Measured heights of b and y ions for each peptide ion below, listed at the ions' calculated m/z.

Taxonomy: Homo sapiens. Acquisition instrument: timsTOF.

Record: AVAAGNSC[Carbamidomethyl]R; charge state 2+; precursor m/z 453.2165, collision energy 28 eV
593.246=999 <y5>
664.283=454 <y6>
735.320=321 <y7>
242.150=274 <b3>
834.389=200 <y8>
422.182=196 <y3>

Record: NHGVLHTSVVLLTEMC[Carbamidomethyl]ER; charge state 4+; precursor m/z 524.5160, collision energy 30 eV
473.249=999 <b9++>
423.714=781 <b8++>
380.198=528 <b7++>
724.275=462 <y5>
464.192=386 <y3>
595.233=377 <y4>
686.391=293 <b13++>
1044.558=266 <b10>
522.783=240 <b10++>
521.283=231 <b5>
825.323=218 <y6>
252.109=209 <b2>
658.342=204 <b6>

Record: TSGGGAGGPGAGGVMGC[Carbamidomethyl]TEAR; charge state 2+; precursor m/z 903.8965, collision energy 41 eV
476.246=999 <y4>
545.231=733 <b8>
1447.642=721 <y16>
980.429=710 <y9>
824.339=588 <y7>
375.199=566 <y3>
693.298=477 <y6>
770.343=422 <b11>
983.454=255 <b14>
923.407=100 <y8>
1037.450=100 <y10>

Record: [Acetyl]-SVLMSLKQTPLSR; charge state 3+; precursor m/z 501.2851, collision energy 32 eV
287.171=999 <y5++>
573.336=913 <y5>
401.231=903 <b7++>
472.288=874 <y4>
515.306=778 <y9++>
620.852=778 <b11++>
229.118=663 <b2>
1127.613=519 <b10>
473.243=375 <b4>
929.512=355 <b8>

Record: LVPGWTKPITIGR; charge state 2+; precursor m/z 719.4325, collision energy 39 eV
656.409=999 <y6>
784.504=400 <y7>
446.272=336 <y4>
345.224=322 <y3>
1225.705=318 <y11>
879.509=281 <b8>
1071.631=254 <y9>
213.160=241 <b2>
559.356=209 <y5>
885.552=209 <y8>
1128.652=204 <y10>
553.313=86 <b5>

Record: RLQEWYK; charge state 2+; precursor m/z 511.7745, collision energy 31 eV
527.294=999 <b4>
496.255=884 <y3>
866.441=874 <y6>
310.176=739 <y2>
713.373=666 <b5>
398.251=572 <b3>
270.192=562 <b2>
876.436=489 <b6>

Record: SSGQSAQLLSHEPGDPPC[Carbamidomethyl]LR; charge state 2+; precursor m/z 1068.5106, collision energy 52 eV
642.339=999 <y5>
545.286=392 <y4>
1494.682=379 <b15>
911.440=354 <y8>
872.447=303 <b9>
1177.542=278 <y10>
1264.574=253 <y11>

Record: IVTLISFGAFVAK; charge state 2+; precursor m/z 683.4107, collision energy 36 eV
314.207=999 <b3>
592.345=557 <y6>
826.446=549 <y8>
427.292=401 <b4>
1052.614=401 <y10>
739.414=287 <y7>
939.530=90 <y9>

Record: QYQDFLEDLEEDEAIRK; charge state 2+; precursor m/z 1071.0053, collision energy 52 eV
989.490=999 <y8>
292.129=834 <b2>
420.188=823 <b3>
1217.601=736 <y10>
682.283=659 <b5>
1346.643=604 <y11>
616.378=593 <y5>
924.410=593 <b7>
1039.437=582 <b8>
487.335=571 <y4>
535.215=494 <b4>
731.405=417 <y6>
1102.574=406 <y9>
860.447=307 <y7>
1459.728=274 <y12>

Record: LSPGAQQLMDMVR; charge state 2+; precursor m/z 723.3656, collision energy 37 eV
554.293=999 <b6>
1091.534=891 <y9>
1332.640=852 <y12>
405.228=548 <y3>
651.295=470 <y5>
764.379=284 <y6>
682.352=215 <b7>
892.438=186 <y7>

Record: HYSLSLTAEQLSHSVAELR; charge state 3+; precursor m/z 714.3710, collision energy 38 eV
720.876=999 <y13++>
288.203=833 <y2>
898.474=607 <y8>
1002.489=529 <b9>
294.179=500 <y5++>
811.442=500 <y7>
674.383=235 <y6>
1130.548=215 <b10>
501.246=98 <b4>

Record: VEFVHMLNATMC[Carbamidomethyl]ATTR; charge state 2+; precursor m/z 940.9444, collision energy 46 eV
608.282=999 <y5>
739.323=914 <y6>
911.407=914 <y8>
376.187=829 <b3>
276.167=763 <y2>
612.314=754 <b5>
1269.575=744 <y11>
1025.450=669 <y9>
840.370=547 <y7>
229.118=537 <b2>
1041.519=519 <b9>
1138.534=519 <y10>
970.482=500 <b8>
743.354=462 <b6>
1142.566=320 <b10>
475.255=292 <b4>
856.439=198 <b7>
1406.634=179 <y12>
448.251=94 <y4>